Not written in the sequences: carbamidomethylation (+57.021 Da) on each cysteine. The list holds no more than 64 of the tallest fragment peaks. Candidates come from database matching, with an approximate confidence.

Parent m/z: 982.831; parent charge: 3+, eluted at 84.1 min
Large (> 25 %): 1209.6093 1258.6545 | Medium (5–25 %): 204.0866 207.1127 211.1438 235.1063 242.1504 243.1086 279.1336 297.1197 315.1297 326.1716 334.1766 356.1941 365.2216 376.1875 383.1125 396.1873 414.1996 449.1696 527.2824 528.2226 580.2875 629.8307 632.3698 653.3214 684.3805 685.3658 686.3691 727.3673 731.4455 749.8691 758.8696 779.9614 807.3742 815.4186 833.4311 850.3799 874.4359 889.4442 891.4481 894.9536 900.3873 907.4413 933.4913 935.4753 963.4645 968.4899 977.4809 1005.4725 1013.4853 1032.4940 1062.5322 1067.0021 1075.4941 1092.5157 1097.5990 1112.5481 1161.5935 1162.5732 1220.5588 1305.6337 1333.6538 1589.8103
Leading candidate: EGQVLCYIEQLGGQIPVESDVSGEIVK
Certainty: high, 99%
Lower-ranked matches: none found
Explained intensity: 42%
Backbone bonds with an ion: 14 of 26
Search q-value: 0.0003
Order not fixed by the main ion series: E1-Q3, C6-Y7, G12-Q14, S19-V21, S22-K27
Interpreted peaks:
1258.6545  y12
1062.5322  y10
629.8307  y12(2+)
933.4913  y9
315.1297  b3
632.3698  y6
297.1197  b3-H2O
963.4645  b8
356.1941  int QLGG
527.2824  b5
243.1086  int GGQ
1220.5588  b10
326.1716  int PVE
1161.5935  y11
1092.5157  b9
396.1873  b4-H2O
850.3799  b7
1333.6538  b11
686.3691  y13(2+)
414.1996  b4
1075.4941  b9-NH3

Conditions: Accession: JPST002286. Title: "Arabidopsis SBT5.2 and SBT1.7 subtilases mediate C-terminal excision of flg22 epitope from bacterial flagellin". Recorded for this sample: organism: Arabidopsis thaliana; strain: Columbia; material: leaf apoplastic fluid; genotype: wild type; extract: Lys-C/trypsin digest. Enzyme: trypsin. MS2 spectra: HCD, acquired on Q Exactive.